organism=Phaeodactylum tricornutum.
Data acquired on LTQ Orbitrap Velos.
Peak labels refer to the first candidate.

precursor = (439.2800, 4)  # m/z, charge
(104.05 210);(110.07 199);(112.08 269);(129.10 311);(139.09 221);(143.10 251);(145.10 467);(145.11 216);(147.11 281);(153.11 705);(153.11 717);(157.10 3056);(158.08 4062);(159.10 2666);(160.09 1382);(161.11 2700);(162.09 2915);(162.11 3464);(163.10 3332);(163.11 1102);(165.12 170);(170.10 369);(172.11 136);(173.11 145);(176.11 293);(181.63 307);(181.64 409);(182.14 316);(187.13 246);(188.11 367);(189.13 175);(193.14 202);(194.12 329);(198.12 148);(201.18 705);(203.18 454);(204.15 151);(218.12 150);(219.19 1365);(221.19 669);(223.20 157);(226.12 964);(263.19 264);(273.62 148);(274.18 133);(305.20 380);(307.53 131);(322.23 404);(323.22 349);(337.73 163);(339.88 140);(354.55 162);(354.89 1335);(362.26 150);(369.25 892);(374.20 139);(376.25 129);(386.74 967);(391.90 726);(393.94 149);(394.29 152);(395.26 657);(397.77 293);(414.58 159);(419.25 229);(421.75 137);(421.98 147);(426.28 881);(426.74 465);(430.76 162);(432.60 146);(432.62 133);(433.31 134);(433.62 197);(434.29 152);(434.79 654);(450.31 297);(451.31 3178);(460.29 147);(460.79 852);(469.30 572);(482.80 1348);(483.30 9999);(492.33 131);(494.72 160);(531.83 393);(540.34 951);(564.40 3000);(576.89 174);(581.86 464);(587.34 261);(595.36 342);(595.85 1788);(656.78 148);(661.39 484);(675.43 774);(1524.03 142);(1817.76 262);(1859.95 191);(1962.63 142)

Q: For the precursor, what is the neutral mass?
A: 1753.091 Da, found by subtracting 1.00728 from the m/z and multiplying the difference by 4.

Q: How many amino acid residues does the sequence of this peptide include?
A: 8 residues in total.

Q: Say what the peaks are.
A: 369.25 b1²⁺, 386.74 y4-NH3²⁺, 395.26 y4²⁺, 397.77 b2²⁺, 426.28 b3²⁺, 433.31 y1-H2O, 434.29 y1-NH3, 451.31 y1, 483.30 b4²⁺, 531.83 b5²⁺, 564.40 y2, 587.34 b6-NH3²⁺, 595.85 b6²⁺, 675.43 y3-NH3

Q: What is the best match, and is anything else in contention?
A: [iTRAQ8plex]-K[iTRAQ8plex]GGNPQLK[iTRAQ8plex]
How sure: 99%

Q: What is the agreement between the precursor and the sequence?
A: From the calculated m/z, 439.2817, an error of -3.9 ppm follows.